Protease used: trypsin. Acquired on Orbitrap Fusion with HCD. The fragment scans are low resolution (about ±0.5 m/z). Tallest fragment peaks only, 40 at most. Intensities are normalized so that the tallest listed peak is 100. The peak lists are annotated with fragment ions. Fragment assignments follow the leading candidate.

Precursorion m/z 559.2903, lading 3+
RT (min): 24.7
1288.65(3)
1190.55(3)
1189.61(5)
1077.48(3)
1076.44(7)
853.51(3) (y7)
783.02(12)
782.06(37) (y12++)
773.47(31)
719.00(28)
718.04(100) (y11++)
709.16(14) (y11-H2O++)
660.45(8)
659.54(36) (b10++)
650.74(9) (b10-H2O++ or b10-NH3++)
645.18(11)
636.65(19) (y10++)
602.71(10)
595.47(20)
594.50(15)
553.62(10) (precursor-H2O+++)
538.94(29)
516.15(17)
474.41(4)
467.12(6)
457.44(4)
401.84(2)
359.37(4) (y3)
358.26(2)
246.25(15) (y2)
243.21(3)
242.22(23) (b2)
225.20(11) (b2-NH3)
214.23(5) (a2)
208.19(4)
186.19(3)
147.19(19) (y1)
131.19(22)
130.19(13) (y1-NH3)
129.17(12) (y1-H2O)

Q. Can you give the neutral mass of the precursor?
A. In daltons, 1674.849, from (m/z − 1.00728) × 3.

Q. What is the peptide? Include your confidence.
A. LQYFRDHNNEIVK
How sure: firm, 99%

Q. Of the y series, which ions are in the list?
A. y1, y2, y3, y7, y10, y11 and y12.

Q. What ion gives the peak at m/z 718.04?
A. The annotation at m/z 718.04 is y11++, which stands for the last 11 residues (YFRDHNNEIVK), charge 2+.

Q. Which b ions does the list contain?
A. b2 and b10.

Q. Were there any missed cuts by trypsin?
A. 1: after R5.